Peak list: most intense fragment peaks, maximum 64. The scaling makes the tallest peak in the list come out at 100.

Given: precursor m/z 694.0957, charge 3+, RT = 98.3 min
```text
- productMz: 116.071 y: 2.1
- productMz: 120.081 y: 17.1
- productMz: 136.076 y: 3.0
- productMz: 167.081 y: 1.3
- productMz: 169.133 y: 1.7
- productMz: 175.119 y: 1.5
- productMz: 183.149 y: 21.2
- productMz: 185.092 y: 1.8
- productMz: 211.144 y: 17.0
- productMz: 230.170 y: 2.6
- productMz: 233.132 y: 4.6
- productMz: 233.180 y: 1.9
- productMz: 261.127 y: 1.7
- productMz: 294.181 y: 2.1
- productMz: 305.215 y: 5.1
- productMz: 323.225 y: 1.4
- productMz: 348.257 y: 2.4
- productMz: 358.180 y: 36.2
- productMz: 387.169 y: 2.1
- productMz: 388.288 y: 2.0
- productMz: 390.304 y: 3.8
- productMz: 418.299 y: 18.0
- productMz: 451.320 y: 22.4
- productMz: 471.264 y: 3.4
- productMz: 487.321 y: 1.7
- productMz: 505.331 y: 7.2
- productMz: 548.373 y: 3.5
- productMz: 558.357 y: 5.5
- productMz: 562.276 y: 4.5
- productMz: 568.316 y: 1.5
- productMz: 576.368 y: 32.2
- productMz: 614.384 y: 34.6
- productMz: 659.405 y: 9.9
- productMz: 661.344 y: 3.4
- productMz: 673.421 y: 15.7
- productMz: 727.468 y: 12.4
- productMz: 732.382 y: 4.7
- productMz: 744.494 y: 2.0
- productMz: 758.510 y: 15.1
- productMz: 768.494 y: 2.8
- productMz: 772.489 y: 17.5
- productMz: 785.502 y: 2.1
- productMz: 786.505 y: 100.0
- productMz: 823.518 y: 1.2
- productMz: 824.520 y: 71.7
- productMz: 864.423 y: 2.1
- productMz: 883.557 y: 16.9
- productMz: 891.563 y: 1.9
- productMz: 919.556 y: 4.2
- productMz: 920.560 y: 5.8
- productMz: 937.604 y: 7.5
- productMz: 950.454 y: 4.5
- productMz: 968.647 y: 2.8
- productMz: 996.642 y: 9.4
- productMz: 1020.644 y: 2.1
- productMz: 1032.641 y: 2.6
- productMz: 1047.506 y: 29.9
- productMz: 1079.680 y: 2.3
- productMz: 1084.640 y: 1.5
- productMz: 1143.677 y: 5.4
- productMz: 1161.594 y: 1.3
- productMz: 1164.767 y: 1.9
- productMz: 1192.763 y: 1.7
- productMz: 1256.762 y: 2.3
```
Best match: (+304.21)-LSAPLPIM(+15.99)LPLYK(+304.21)
Probability: 0.99
Calculated monoisotopic mass: 2079.2663 Da
Explained intensity: 78%
Bonds covered: 12 of 12
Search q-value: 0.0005
Measured neutral mass: 2079.265 Da
Termini: one end was not made by the enzyme
Residues whose order the peaks leave open: none
Marked peaks: 786.505 b5, 824.520 y4, 358.180 internal PIM(+15.99), 614.384 y2, 576.368 b3, 451.320 y1, 183.149 internal PL-CO, 418.299 b1, 211.144 internal PL, 883.557 b6, 673.421 b4, 758.510 a5, 727.468 y3, 996.642 b7, 937.604 y5, 505.331 b2, 558.357 b3-H2O, 1143.677 b8, 305.215 tag ion, 233.132 internal IM(+15.99)-CO, 390.304 a1, 548.373 a3, 471.264 internal LPIM(+15.99), 136.076 imm(Y), 968.647 a7, 768.494 b5-H2O, 1256.762 b9, 1079.680 b8-CH4SO, 1020.644 y6-CH4SO, 261.127 internal IM(+15.99), 487.321 b2-H2O, 1192.763 b9-CH4SO, 1084.640 y6, 568.316 internal PLPIM(+15.99)

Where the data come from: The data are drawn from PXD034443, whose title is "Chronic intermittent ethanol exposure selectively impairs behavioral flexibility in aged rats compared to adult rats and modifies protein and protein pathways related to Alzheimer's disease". Sample: Rattus norvegicus. Sample conditions: material: hippocampus; time: aged (70 weeks old at start); tmt mix: ethanol gavage and water gavage rats; fraction: 3. Proteins were digested with trypsin. These spectra were measured on Q Exactive HF.